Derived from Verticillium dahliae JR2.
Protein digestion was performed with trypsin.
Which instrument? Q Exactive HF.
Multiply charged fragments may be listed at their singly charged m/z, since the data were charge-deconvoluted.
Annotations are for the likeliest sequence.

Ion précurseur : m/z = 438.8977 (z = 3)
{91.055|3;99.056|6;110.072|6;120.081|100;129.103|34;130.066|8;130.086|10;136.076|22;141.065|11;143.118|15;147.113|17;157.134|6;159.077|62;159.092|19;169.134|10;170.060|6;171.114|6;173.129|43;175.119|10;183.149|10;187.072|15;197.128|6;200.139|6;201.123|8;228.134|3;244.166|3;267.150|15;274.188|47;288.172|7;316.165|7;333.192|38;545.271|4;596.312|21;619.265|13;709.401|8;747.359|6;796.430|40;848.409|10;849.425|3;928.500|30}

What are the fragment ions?
129.103 y1-18, 130.086 y1-17, 147.113 y1, 159.077 a2, 159.092 imm W, 187.072 b2, 316.165 y2-17, 333.192 y2, 545.271 y4, 928.500 y7

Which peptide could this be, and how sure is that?
DASINIRPDWK
Conf.: high, 99%

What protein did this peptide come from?
Eukaryotic translation initiation factor 3 subunit D (VDGE_03213, A0A444RJ88), residues 182 to 192; the same sequence is also encoded elsewhere (other genes: 1).

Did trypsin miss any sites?
No.

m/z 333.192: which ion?
The ion observed at m/z 333.192 is y2. It represents the last 2 residues (WK), charge 1+.